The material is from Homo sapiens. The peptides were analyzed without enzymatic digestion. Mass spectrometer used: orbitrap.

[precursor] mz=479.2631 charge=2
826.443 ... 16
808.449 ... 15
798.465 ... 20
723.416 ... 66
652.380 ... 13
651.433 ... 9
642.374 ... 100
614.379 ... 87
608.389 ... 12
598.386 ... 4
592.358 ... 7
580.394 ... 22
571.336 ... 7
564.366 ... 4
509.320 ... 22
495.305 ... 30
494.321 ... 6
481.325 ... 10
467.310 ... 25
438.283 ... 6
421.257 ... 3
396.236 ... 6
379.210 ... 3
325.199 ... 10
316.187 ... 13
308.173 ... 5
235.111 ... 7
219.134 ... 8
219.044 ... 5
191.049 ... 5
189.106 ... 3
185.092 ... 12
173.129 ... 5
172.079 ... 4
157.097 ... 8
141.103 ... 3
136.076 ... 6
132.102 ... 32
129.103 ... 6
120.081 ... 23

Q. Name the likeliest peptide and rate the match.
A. APRLAVDCL, probability 99%

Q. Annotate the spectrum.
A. {"y1": 132.10, "a2": 141.10, "y2": 235.11, "b3-NH3": 308.17, "b3": 325.20, "b4-NH3": 421.26, "b4": 438.28, "a5": 481.33, "b5": 509.32, "a6": 580.39, "b6": 608.39, "internal PRLAVD": 652.38, "b7": 723.42}
Probably mixed in: APRAVFPSI (2+), giving y2 219.13, y3 316.19, b4 396.24, b5 495.31, b6 642.37